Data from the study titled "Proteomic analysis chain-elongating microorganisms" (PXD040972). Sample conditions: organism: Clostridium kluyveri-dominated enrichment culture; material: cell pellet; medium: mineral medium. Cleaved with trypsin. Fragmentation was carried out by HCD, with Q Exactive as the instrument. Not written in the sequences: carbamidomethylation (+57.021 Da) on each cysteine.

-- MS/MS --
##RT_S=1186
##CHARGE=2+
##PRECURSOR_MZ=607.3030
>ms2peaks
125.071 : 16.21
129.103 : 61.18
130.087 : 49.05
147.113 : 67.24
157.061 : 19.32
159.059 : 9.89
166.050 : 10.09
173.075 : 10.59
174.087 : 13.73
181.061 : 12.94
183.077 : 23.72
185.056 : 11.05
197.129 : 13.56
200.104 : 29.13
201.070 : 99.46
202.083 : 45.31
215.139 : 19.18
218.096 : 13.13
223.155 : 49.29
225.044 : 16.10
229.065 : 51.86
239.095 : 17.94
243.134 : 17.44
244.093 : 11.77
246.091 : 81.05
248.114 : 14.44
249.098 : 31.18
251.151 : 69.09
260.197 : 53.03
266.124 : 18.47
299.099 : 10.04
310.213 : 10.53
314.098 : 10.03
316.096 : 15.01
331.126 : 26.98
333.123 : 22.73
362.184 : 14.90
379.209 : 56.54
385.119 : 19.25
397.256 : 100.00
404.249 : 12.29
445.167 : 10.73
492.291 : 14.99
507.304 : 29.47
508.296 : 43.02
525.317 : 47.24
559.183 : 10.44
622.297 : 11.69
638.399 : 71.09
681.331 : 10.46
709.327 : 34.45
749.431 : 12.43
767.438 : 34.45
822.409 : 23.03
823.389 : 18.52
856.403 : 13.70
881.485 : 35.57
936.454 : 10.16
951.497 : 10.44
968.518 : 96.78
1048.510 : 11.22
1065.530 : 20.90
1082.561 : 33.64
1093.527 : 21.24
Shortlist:
  MNSNEIQHIK - very strong
Molecular formula: C50H84N16O17S | Share of listed intensity explained: 68% | Backbone bonds with an ion: 9 of 9 | Precursor neutral mass: 1212.591 Da | Order taken from the database: none
Peak annotations: 397.26: y3, 968.52: y8, 246.09: b2, 638.40: y5, 251.15: HI internal, 147.11: y1, 129.10: y1-H2O, 379.21: IQH internal, 260.20: y2, 229.07: b2-NH3, 223.16: HI-CO internal, 130.09: y1-NH3, 525.32: y4, 202.08: NS internal, 881.49: y7, 767.44: y6, 1082.56: y9, 507.30: y4-H2O, 331.13: SNE internal, 333.12: b3, 1065.53: y9-NH3, 215.14: EI-CO internal, 266.12: QH internal, 243.13: EI internal, 316.10: b3-NH3, 492.29: IQHI internal, 174.09: NS-CO internal, 218.10: a2, 749.43: y6-H2O, 244.09: NE internal, 445.17: NSNE internal, 559.18: b5-NH3, 951.50: y8-NH3